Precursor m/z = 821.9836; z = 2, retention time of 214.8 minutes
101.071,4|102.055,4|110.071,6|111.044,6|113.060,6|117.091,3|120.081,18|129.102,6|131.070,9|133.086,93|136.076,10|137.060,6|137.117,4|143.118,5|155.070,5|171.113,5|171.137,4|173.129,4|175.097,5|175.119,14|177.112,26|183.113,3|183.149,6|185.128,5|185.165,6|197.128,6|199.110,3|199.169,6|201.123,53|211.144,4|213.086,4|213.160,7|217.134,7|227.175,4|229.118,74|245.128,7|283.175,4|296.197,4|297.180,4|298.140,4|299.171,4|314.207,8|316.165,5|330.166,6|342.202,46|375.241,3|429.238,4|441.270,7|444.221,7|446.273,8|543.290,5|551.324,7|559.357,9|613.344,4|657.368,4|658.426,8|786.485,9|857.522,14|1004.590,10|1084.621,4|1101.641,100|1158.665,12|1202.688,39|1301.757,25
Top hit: DLIVTPFAQVLASLR [0.99]
Modified residues: none
Theoretical neutral mass: 1641.9454 Da
Explained intensity: 63%
Bonds covered: 11 of 14
Residues the ladder does not order: D1-L2, A12-L14
Labelled peaks:
m/z 101.071: imm Q
m/z 120.081: imm F
m/z 175.119: y1
m/z 185.128: int. LA
m/z 185.165: int. IV-CO
m/z 201.123: a2
m/z 213.160: int. IV
m/z 217.134: int. PF-CO
m/z 227.175: int. LI
m/z 229.118: b2
m/z 245.128: int. PF
m/z 299.171: int. AQV
m/z 314.207: a3
m/z 316.165: int. PFA
m/z 342.202: b3
m/z 441.270: b4
m/z 444.221: int. PFAQ
m/z 446.273: y4
m/z 543.290: int. PFAQV
m/z 551.324: y10++
m/z 559.357: y5
m/z 658.426: y6
m/z 786.485: y7
m/z 857.522: y8
m/z 1004.590: y9
m/z 1101.641: y10
m/z 1202.688: y11
m/z 1301.757: y12

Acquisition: The specimen is from Homo sapiens. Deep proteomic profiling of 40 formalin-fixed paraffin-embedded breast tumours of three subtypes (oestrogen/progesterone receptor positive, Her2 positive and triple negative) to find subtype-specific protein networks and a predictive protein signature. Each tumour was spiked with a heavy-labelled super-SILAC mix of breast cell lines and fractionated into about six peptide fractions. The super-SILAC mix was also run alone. Sample conditions: material: breast tumour tissue (FFPE) spiked with super-SILAC mix. For these spectra the fragmentation method was HCD.